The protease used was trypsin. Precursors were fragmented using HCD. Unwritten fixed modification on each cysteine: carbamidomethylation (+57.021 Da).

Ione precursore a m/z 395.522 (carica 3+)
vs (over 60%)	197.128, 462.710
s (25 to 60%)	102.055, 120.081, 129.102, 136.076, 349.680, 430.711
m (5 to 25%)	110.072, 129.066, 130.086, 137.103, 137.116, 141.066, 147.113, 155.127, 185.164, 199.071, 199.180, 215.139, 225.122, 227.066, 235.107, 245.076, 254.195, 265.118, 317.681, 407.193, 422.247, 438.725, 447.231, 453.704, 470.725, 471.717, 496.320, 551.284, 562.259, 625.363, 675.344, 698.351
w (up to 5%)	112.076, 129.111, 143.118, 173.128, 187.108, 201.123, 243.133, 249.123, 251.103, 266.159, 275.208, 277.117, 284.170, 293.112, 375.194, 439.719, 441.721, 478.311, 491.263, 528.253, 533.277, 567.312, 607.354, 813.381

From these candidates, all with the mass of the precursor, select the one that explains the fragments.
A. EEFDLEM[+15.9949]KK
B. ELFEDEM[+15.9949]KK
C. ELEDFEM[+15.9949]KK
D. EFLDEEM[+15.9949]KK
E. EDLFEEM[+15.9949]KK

Final answer: C, ELEDFEM[+15.9949]KK.

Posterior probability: 99%
Assigned peaks: a1 = 102.055; imm F = 120.081; y1-18 = 129.102; y1-17 = 130.086; y1 = 147.113; a2 = 215.139; b2-18 = 225.122; b2 = 243.133; y2 = 275.208; y5-64^2 = 317.681; y5^2 = 349.680; y6-64^2 = 375.194; y6^2 = 407.193; y7-64^2 = 439.719; y7-18^2 = 462.710; y7^2 = 471.717; y8^2 = 528.253; y4-18 = 533.277; y4 = 551.284; y5 = 698.351; y6 = 813.381